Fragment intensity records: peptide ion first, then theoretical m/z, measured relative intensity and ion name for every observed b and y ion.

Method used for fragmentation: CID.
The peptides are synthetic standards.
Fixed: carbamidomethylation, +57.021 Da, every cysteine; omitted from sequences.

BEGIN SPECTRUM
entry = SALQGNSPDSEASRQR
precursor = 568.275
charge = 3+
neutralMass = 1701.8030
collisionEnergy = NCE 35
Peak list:
- (159.076, 1) b2
- (175.119, 2) y1
- (230.143, 1) y3²⁺
- (272.160, 72) b3
- (303.178, 1) y2
- (309.178, 4) y5²⁺
- (373.699, 1) y6²⁺
- (400.219, 53) b4
- (417.215, 37) y7²⁺
- (457.241, 15) b5
- (459.279, 1) y3
- (474.728, 12) y8²⁺
- (523.255, 59) y9²⁺
- (546.311, 12) y4
- (571.283, 1) b6
- (617.348, 2) y5
- (623.792, 116) y11²⁺
- (652.303, 999) y12²⁺
- (658.315, 6) b7
- (700.824, 1) b14²⁺
- (716.332, 394) y13²⁺
- (755.368, 19) b8
- (764.853, 11) b15²⁺
- (772.874, 176) y14²⁺
- (808.393, 1) y15²⁺
- (833.422, 2) y7
- (870.395, 4) b9
- (1086.470, 1) b11
END SPECTRUM

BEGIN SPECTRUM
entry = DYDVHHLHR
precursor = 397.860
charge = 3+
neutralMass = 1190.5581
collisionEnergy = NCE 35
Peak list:
- (156.593, 1) y2²⁺
- (175.119, 21) y1
- (213.135, 6) y3²⁺
- (279.098, 76) b2
- (281.664, 41) y4²⁺
- (312.178, 23) y2
- (315.630, 2) b5²⁺
- (350.194, 85) y5²⁺
- (384.159, 8) b6²⁺
- (399.728, 14) y6²⁺
- (425.262, 24) y3
- (440.701, 9) b7²⁺
- (457.241, 999) y7²⁺
- (493.193, 4) b4
- (509.230, 21) b8²⁺
- (538.773, 42) y8²⁺
- (562.321, 43) y4
- (630.252, 4) b5
- (699.380, 2) y5
- (767.311, 3) b6
- (798.448, 1) y6
- (880.395, 1) b7
- (913.475, 1) y7
END SPECTRUM

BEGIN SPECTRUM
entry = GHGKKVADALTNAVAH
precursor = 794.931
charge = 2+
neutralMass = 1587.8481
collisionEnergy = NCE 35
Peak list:
- (227.114, 52) y2
- (252.109, 27) b3
- (326.182, 58) y3
- (380.204, 96) b4
- (397.219, 64) y4
- (432.738, 7) b9²⁺
- (456.233, 11) y9²⁺
- (489.280, 12) b10²⁺
- (508.299, 134) b5
- (511.262, 107) y5
- (541.285, 6) y11²⁺
- (596.825, 40) b12²⁺
- (605.333, 48) y12²⁺
- (607.367, 213) b6
- (612.310, 210) y6
- (632.344, 162) b13²⁺
- (669.380, 90) y13²⁺
- (678.405, 235) b7
- (681.878, 391) b14²⁺
- (697.891, 625) y14²⁺
- (717.397, 999) b15²⁺
- (725.394, 151) y7
- (766.421, 35) y15²⁺
- (793.432, 2) b8
- (796.431, 2) y8
- (864.469, 149) b9
- (911.458, 196) y9
- (977.553, 239) b10
- (982.495, 439) y10
- (1078.600, 113) b11
- (1081.564, 437) y11
- (1192.643, 79) b12
- (1209.659, 345) y12
- (1263.680, 111) b13
- (1337.754, 34) y13
- (1362.749, 446) b14
- (1394.775, 97) y14
- (1433.786, 463) b15
END SPECTRUM

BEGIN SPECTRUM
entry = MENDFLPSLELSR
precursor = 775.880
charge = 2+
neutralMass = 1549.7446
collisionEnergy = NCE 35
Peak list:
- (261.090, 20) b2
- (262.151, 15) y2
- (352.701, 1) y6²⁺
- (375.133, 42) b3
- (375.235, 42) y3
- (401.227, 3) y7²⁺
- (457.769, 1) y8²⁺
- (490.160, 70) b4
- (504.278, 51) y4
- (531.303, 2) y9²⁺
- (617.362, 12) y5
- (637.229, 85) b5
- (645.838, 14) y11²⁺
- (704.394, 29) y6
- (710.359, 11) y12²⁺
- (750.313, 329) b6
- (801.446, 999) y7
- (847.365, 9) b7
- (914.531, 241) y8
- (934.398, 7) b8
- (1047.482, 22) b9
- (1061.599, 77) y9
- (1176.524, 37) b10
- (1176.626, 37) y10
- (1289.608, 12) b11
- (1290.669, 51) y11
- (1376.640, 5) b12
- (1419.711, 2) y12
END SPECTRUM

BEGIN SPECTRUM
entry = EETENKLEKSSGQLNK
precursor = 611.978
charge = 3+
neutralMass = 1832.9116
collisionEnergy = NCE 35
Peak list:
- (251.653, 1) y4²⁺
- (259.092, 44) b2
- (261.156, 81) y2
- (280.164, 4) y5²⁺
- (323.680, 2) y6²⁺
- (360.140, 18) b3
- (366.164, 1) b6²⁺
- (367.196, 80) y7²⁺
- (374.240, 53) y3
- (422.706, 79) b7²⁺
- (487.227, 29) b8²⁺
- (489.183, 15) b4
- (502.298, 36) y4
- (551.275, 33) b9²⁺
- (552.306, 237) y10²⁺
- (559.320, 270) y5
- (594.791, 695) b10²⁺
- (603.226, 45) b5
- (616.354, 49) y11²⁺
- (638.307, 12) b11²⁺
- (646.352, 348) y6
- (666.818, 20) b12²⁺
- (673.375, 332) y12²⁺
- (731.321, 37) b6
- (733.384, 864) y7
- (737.897, 122) y13²⁺
- (787.389, 65) b14²⁺
- (788.420, 999) y14²⁺
- (844.405, 392) b7
- (844.410, 392) b15²⁺
- (852.942, 17) y15²⁺
- (861.479, 114) y8
- (973.447, 105) b8
- (990.521, 37) y9
- (1101.542, 14) b9
- (1103.605, 14) y10
- (1188.574, 1) b10
- (1231.700, 1) y11
- (1275.606, 1) b11
- (1332.628, 1) b12
END SPECTRUM

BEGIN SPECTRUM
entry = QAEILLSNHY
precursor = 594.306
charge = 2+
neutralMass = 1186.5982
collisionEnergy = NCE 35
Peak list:
- (182.081, 40) y1
- (200.103, 41) b2
- (317.153, 1) y5²⁺
- (319.140, 46) y2
- (329.146, 84) b3
- (373.695, 3) y6²⁺
- (430.237, 19) y7²⁺
- (433.183, 128) y3
- (442.230, 75) b4
- (494.759, 208) y8²⁺
- (503.769, 229) b9²⁺
- (520.215, 999) y4
- (530.277, 5) y9²⁺
- (555.314, 85) b5
- (633.299, 726) y5
- (668.398, 132) b6
- (746.383, 678) y6
- (755.430, 32) b7
- (859.467, 167) y7
- (869.473, 5) b8
- (988.510, 227) y8
- (1006.532, 38) b9
- (1059.547, 11) y9
END SPECTRUM

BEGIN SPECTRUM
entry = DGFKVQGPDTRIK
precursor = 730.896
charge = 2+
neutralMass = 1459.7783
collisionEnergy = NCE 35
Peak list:
- (260.197, 6) y2
- (320.124, 25) b3
- (338.177, 2) b6²⁺
- (365.216, 6) y6²⁺
- (393.727, 1) y7²⁺
- (415.214, 7) b8²⁺
- (416.298, 21) y3
- (448.219, 41) b4
- (507.291, 26) y9²⁺
- (517.346, 450) y4
- (523.251, 4) b10²⁺
- (547.287, 125) b5
- (571.338, 85) y10²⁺
- (601.302, 94) b11²⁺
- (632.373, 23) y5
- (644.872, 47) y11²⁺
- (657.844, 90) b12²⁺
- (673.383, 999) y12²⁺
- (675.346, 93) b6
- (732.367, 1) b7
- (786.447, 277) y7
- (829.420, 53) b8
- (914.505, 177) y8
- (944.447, 259) b9
- (1013.574, 204) y9
- (1045.495, 9) b10
- (1141.669, 13) y10
- (1201.596, 10) b11
- (1288.737, 1) y11
- (1314.680, 31) b12
END SPECTRUM

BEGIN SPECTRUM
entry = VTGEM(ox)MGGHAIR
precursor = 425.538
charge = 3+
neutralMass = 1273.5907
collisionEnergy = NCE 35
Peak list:
- (175.119, 62) y1
- (180.124, 2) y3²⁺
- (201.123, 390) b2
- (248.653, 16) y4²⁺
- (258.145, 4) b3
- (277.164, 14) y5²⁺
- (288.203, 33) y2
- (305.675, 45) y6²⁺
- (359.240, 104) y3
- (371.195, 40) y7²⁺
- (387.187, 60) b4
- (444.713, 148) y8²⁺
- (458.686, 11) b9²⁺
- (494.205, 12) b10²⁺
- (496.299, 18) y4
- (509.234, 89) y9²⁺
- (534.223, 22) b5
- (553.320, 31) y5
- (588.268, 999) y11²⁺
- (610.342, 86) y6
- (665.263, 34) b6
- (722.285, 7) b7
- (741.382, 24) y7
- (779.306, 5) b8
- (888.418, 7) y8
END SPECTRUM

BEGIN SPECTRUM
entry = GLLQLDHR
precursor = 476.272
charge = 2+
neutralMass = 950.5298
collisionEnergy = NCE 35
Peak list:
- (171.113, 86) b2
- (175.119, 85) y1
- (270.648, 3) y4²⁺
- (284.197, 156) b3
- (312.178, 665) y2
- (334.677, 82) y5²⁺
- (389.216, 1) b7²⁺
- (391.219, 999) y6²⁺
- (412.255, 72) b4
- (427.205, 300) y3
- (447.761, 85) y7²⁺
- (525.340, 68) b5
- (540.289, 591) y4
- (640.366, 82) b6
- (668.347, 652) y5
- (777.425, 102) b7
- (781.432, 218) y6
- (894.516, 1) y7
END SPECTRUM